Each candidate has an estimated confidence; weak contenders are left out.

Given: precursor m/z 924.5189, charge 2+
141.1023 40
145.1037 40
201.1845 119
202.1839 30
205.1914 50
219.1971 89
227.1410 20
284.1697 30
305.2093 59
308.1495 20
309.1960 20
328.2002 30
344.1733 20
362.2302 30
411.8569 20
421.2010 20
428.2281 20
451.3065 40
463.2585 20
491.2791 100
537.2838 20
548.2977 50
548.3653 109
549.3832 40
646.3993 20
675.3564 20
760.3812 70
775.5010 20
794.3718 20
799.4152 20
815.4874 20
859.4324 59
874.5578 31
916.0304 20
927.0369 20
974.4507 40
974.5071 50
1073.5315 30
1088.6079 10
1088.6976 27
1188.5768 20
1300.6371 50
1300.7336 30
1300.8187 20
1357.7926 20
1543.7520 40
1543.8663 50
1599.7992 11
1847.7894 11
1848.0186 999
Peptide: (itraq8)-GEGPDVDVNLPK(itraq8) (confidence 0.99)
Calculated monoisotopic mass: 1847.0250 Da
Error: -0.9 ppm
Matched intensity: 62%
Cleavages seen: 9 of 11
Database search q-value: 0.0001
Protein's organism: Homo sapiens
Neutral mass: 1847.023 Da
Marked peaks: 1848.0186 [prec], 548.3653 [y2], 491.2791 [b2], 760.3812 [b5], 305.2093 [cleaved tag], 859.4324 [b6], 1300.6371 [b10], 548.2977 [b3], 451.3065 [y1], 974.4507 [b7], 874.5578 [y5], 1300.7336 [y9], 362.2302 [b1], 1073.5315 [b8], 775.5010 [y4]

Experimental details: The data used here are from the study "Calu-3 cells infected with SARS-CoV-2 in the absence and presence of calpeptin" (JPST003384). Sample source (organism): Homo sapiens. Conditions of this sample: strain: Calu-3; material: cells. Cleavage enzyme: trypsin. Tandem mass spectra were obtained on TripleTOF 5600.